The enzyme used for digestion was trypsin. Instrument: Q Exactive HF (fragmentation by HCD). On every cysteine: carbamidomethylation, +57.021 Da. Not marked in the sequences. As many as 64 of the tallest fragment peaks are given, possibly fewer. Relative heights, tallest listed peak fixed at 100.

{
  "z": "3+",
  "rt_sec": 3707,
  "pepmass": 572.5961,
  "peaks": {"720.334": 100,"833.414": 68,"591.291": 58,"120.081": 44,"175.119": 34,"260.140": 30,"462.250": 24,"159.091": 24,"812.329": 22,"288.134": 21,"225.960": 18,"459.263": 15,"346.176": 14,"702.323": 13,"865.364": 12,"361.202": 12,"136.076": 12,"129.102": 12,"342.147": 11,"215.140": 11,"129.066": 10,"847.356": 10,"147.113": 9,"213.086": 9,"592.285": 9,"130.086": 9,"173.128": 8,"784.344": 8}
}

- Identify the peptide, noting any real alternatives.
  TWFTM[+15.9949]EALEETWR (prob. 99%)

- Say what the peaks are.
  720.334	y5
833.414	y6
591.291	y4
120.081	imm F
175.119	y1
260.140	a2
462.250	y3
159.091	imm W
812.329	b6
288.134	b2
702.323	y5-H2O
865.364	b7-H2O
361.202	y2

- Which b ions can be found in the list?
  b2 and b6.

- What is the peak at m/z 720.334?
  That peak, m/z 720.334, is y5: the last 5 residues (EETWR), charge 1+.

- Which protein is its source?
  Spectrin alpha chain, non-erythrocytic 1 (F2P81_016416, A0A6A4SL42), residues 2244 to 2256 (shared; other genes: 2).

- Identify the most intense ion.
  That's y5 at m/z 720.334, in other words the last 5 residues (EETWR), charge 1+.